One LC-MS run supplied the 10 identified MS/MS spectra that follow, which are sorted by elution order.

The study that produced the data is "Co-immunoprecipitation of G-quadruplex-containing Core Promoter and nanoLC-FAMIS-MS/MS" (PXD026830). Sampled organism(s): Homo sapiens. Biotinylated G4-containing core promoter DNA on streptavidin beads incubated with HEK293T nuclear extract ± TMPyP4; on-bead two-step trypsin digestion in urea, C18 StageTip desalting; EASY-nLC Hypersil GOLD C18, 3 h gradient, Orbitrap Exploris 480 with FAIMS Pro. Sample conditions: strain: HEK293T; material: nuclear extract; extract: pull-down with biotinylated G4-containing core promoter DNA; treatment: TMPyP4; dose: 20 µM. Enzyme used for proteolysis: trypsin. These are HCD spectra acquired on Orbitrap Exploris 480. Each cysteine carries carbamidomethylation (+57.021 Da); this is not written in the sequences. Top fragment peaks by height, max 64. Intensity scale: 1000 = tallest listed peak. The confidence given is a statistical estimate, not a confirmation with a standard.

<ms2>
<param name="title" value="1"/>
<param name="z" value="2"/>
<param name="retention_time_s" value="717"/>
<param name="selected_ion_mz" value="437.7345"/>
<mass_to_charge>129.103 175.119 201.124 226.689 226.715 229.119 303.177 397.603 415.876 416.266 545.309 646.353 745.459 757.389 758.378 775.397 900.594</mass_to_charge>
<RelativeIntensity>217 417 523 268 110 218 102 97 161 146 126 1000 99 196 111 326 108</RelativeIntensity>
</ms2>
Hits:
#1 VETEIQR | 99%
PTMs: none
Monoisotopic mass: 873.4556 Da
Mass error: -1.3 ppm
Cleavages seen: 6 of 6
Peak annotations: y5 646.353, a2 201.124, y1 175.119, y6 775.397, b2 229.119, y6-H2O 757.389, y3 416.266, y4 545.309, y6-NH3 758.378, y2 303.177

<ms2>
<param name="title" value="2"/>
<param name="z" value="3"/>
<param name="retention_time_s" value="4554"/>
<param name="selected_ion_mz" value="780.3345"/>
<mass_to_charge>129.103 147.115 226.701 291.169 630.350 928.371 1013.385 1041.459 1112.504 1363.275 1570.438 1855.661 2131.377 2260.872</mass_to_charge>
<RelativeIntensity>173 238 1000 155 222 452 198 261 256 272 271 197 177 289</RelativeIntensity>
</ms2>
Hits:
#1 INM[+15.9949]PHEDCITALCFCNAEK | 90%
PTMs: oxidation on M3
Monoisotopic mass: 2337.9850 Da
Mass error: -1.4 ppm
Cleavages seen: 5 of 18
Peak annotations: y7 928.371, y8 1041.459, y9 1112.504, y1 147.115, b8 1013.385, y1-H2O 129.103

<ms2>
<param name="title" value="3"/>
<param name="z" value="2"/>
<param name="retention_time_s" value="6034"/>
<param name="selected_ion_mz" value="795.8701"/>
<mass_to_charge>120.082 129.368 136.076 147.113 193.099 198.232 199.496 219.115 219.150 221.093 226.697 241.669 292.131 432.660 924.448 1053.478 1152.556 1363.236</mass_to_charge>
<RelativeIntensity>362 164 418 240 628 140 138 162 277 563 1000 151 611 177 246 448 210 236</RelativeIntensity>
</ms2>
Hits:
#1 GYAFVEFESEDVAK | 90%
PTMs: none
Monoisotopic mass: 1589.7250 Da
Mass error: +0.4 ppm
Cleavages seen: 5 of 13
Peak annotations: a2 193.099, b3 292.131, b2 221.093, y9 1053.478, Y immonium 136.076, F immonium 120.082, y1 147.113, y10 1152.556, AF internal 219.115

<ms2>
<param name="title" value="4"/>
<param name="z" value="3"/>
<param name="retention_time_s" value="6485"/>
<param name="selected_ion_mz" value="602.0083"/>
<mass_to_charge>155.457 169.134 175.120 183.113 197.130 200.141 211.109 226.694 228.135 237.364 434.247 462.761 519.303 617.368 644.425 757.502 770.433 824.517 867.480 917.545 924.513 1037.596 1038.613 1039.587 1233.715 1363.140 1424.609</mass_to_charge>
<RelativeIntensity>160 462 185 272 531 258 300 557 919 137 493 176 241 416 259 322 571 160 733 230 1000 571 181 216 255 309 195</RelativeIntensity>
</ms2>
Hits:
#1 LGPTRERGGLPVIEGPR | 90%
PTMs: none
Monoisotopic mass: 1803.0115 Da
Mass error: -4.7 ppm
Cleavages seen: 5 of 16
Peak annotations: b9 924.513, GGL internal 228.135, b8 867.480, b10 1037.596, PV internal 197.130, b8++ 434.247, PV-CO internal 169.134, b12++ 617.368, b12 1233.715, b10++ 519.303, y1 175.120, b9++ 462.761

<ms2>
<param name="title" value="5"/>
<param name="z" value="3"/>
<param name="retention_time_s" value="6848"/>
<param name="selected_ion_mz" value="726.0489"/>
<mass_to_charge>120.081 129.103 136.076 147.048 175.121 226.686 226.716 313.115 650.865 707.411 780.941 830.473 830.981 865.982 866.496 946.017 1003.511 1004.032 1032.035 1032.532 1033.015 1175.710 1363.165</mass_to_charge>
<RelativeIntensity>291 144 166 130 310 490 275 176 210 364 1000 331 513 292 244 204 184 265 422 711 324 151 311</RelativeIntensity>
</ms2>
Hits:
#1 IGDCAVFLSAGRPNLPYIGR | 90%
PTMs: only the fixed ones
Monoisotopic mass: 2175.1259 Da
Mass error: -0.5 ppm
Cleavages seen: 9 of 19
Peak annotations: y14++ 780.941, y19++ M+1 1032.532, y15++ M+1 830.981, y19++ 1032.035, y13++ 707.411, y15++ 830.473, y1 175.121, y16++ 865.982, F immonium 120.081, y12++ 650.865, y17++ 946.017, y18++ 1003.511, Y immonium 136.076

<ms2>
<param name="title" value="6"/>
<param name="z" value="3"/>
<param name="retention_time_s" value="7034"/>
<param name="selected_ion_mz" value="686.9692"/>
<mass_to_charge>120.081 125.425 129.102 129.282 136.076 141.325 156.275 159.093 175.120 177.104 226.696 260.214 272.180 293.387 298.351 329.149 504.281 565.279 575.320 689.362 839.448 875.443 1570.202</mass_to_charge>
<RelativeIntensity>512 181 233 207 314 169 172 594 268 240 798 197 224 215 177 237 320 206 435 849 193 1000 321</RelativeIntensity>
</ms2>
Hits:
#1 AEQM[+15.9949]FGEM[+15.9949]EVWNAISER | 90%
PTMs: oxidation on M4 and oxidation on M8
Monoisotopic mass: 2057.8823 Da
Mass error: +1.7 ppm
Cleavages seen: 6 of 16
Peak annotations: y7 875.443, y6 689.362, W immonium 159.093, F immonium 120.081, y5 575.320, y4 504.281, y1 175.120, b3 329.149

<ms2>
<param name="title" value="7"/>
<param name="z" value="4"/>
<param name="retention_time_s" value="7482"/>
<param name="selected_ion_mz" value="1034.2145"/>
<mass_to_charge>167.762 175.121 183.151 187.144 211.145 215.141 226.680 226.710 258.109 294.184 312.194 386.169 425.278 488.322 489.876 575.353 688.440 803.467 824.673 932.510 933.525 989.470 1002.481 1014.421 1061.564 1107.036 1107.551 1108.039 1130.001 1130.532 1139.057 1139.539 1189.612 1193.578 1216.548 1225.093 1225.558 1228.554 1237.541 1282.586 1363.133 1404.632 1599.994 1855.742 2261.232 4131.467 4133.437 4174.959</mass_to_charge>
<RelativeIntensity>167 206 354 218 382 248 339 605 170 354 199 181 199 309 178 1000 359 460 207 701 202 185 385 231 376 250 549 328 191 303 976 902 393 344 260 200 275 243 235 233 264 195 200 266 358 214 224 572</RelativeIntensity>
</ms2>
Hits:
#1 LTPLPEDNSM[+15.9949]NVDQDGDPSDRM[+15.9949]EVQEQEEDISSLIR | 90%
PTMs: oxidation on M10 and oxidation on M22
Monoisotopic mass: 4132.8325 Da
Mass error: -0.9 ppm
Cleavages seen: 14 of 35
Peak annotations: y5 575.353, y19++ 1139.057, y8 932.510, y7 803.467, y10 1189.612, PL internal 211.145, y9 1061.564, y6 688.440, PL-CO internal 183.151, b3-H2O 294.184, y4 488.322, y19-NH3++ 1130.532, y21-NH3++ 1216.548, b2 215.141, b11 1228.554, y22++ 1282.586, a2 187.144, y1 175.121, b3 312.194, b4 425.278, QEQ internal 386.169, QE internal 258.109

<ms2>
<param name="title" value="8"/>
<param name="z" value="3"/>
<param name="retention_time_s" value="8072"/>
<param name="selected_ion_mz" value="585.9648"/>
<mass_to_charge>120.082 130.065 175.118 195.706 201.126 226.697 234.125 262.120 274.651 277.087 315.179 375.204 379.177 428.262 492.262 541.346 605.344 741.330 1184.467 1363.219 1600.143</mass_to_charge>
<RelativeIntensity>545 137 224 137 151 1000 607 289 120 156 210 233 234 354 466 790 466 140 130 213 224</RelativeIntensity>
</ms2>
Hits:
#1 NFLSQATM[+15.9949]EIIIGM[+15.9949]R | 90%
PTMs: oxidation on M8 and oxidation on M14
Monoisotopic mass: 1754.8695 Da
Mass error: +1.7 ppm
Cleavages seen: 6 of 14
Peak annotations: y5-CH4SO 541.346, a2 234.125, F immonium 120.082, y4 492.262, y5 605.344, y4-CH4SO 428.262, b2 262.120, y3 379.177, b3 375.204, y1 175.118, y3-CH4SO 315.179, M[+15.9949]E internal 277.087

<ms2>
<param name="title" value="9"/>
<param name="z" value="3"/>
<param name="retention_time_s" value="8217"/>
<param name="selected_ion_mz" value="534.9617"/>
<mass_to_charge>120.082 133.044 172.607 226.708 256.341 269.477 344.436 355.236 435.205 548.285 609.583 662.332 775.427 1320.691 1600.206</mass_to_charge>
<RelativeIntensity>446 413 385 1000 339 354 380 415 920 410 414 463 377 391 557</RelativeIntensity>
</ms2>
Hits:
#1 QLILSCLLNICQK | 90%
PTMs: only the fixed ones
Monoisotopic mass: 1601.8633 Da
Mass error: -0.0 ppm
Cleavages seen: 5 of 12
Peak annotations: y3 435.205, y5 662.332, b3 355.236, C(cam) immonium 133.044, y4 548.285, y6 775.427

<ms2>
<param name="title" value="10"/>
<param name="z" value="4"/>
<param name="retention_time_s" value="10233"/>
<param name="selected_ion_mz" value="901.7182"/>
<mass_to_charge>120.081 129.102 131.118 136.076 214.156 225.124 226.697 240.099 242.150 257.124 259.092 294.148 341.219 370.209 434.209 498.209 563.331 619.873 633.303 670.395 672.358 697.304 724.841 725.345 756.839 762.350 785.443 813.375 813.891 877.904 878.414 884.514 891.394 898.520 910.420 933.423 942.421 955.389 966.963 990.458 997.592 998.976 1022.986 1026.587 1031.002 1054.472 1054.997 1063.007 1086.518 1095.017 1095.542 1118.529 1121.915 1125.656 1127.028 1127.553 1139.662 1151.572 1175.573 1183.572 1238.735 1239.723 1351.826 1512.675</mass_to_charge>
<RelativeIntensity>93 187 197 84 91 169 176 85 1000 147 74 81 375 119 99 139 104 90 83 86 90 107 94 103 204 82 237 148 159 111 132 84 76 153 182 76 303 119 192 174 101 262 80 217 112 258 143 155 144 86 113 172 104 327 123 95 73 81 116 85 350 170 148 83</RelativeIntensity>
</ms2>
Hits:
#1 IQVLTDKIDVLLQQIEELGSEGKVEEAQGM[+15.9949]M[+15.9949]K | 99%
PTMs: oxidation on M30 and oxidation on M31
Monoisotopic mass: 3602.8423 Da
Mass error: +0.4 ppm
Cleavages seen: 16 of 31
Peak annotations: b2 242.150, b3 341.219, b11 1238.735, b10 1125.656, y17++ 942.421, y18++ 998.976, b9 1026.587, y14++ 756.839, y18-CH4SO++ 966.963, y1-H2O 129.102, y17-CH4SO++ 910.420, y18-NH3++ 990.458, b2-NH3 225.124, y19++ 1063.007, y15++ 813.375, b12 1351.826, QQ internal 257.124, y4 498.209, y20++ 1127.028, y8 955.389, LQQ internal 370.209, y11-CH4SO 1175.573, y19-CH4SO++ 1031.002, y16++ 877.904, y6 697.304, b10++ 563.331, y14-CH4SO++ M+1 725.345, y4-CH4SO 434.209, y14-CH4SO++ 724.841, a2 214.156, b11++ 619.873, y21++ 1183.572, y14 1512.675, y6-CH4SO 633.303, y7-CH4SO 762.350, y2 294.148, y21-CH4SO++ 1151.572, y17-H2O++ 933.423, y8-CH4SO 891.394, EE internal 259.092